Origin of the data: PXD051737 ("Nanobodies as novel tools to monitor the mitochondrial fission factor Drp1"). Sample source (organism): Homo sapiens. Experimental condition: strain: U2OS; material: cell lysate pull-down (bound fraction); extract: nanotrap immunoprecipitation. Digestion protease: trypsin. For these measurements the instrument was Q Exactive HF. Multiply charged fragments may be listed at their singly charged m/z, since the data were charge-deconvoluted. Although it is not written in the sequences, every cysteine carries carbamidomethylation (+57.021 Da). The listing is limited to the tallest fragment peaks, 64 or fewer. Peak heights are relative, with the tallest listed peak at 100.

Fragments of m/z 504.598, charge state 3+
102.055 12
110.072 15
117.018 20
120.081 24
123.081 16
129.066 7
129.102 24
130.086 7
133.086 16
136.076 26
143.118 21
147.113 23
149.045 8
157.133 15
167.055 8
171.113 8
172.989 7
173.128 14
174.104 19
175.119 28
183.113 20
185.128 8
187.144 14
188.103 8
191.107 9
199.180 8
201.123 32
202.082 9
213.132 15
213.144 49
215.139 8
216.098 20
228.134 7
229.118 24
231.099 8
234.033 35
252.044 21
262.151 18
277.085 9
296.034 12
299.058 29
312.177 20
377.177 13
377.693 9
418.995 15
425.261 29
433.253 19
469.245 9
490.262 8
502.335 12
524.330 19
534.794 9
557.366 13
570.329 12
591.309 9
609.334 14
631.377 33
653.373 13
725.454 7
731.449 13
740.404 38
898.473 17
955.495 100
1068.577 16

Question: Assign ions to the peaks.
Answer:
| m/z | ion |
|---|---|
| 175.12 | y1 |
| 312.18 | y2 |
| 425.26 | y3 |
| 213.13 | y3^2+ |
| 524.33 | y4 |
| 653.37 | y5 |
| 740.40 | y6 |
| 898.47 | y8 |
| 955.50 | y9 |
| 1068.58 | y10 |
| 534.79 | y10^2+ |
| 229.12 | b2 |
| 469.25 | y9-18^2+ |
| 201.12 | a2 |
| 216.10 | GGT internal |
| 228.13 | LGG internal |
| 102.06 | imm. E |
| 110.07 | imm. H |

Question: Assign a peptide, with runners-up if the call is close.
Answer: {"LDNTLGGTSEVIHR": "99%"}

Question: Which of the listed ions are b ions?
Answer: b2.

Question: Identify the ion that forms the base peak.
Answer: For m/z 955.495, the assignment is y9: the last 9 residues (GGTSEVIHR), charge 1+.

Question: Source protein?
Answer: Paired amphipathic helix protein Sin3a (SIN3A, Q96ST3), residues 653 to 666.